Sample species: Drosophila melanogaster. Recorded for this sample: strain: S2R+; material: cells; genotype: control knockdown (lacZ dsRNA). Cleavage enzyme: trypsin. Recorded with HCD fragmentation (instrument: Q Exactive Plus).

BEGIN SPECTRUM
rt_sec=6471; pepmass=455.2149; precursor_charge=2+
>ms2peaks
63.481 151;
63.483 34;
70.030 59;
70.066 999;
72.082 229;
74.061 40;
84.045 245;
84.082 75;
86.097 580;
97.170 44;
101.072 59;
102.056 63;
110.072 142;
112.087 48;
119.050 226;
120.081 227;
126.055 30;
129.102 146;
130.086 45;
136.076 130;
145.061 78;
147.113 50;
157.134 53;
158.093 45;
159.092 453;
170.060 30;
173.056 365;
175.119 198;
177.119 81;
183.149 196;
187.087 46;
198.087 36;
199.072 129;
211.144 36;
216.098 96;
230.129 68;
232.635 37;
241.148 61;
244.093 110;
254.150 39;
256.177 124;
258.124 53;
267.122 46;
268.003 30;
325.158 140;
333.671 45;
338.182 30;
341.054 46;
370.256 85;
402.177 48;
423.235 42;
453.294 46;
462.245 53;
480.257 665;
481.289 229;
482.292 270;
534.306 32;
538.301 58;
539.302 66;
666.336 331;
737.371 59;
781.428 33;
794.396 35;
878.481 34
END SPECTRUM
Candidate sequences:
1) N[Deamidated]GAWGTFR - almost certain
Chemical formula: C41H56N12O12 | Precursor error: +1.3 ppm | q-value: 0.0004 | Precursor neutral mass: 908.415 Da
Annotated peaks: 480.257 y4; 159.092 imm(W); 173.056 b2; 666.336 y5; 120.081 imm(F); 175.119 y1; 325.158 y5-NH3(2+); 244.093 b3; 216.098 a3; 145.061 a2; 737.371 y6; 462.245 y4-H2O; 112.087 imm(R-NH3); 158.093 y1-NH3; 333.671 y5(2+); 423.235 y3; 74.061 imm(T); 794.396 y7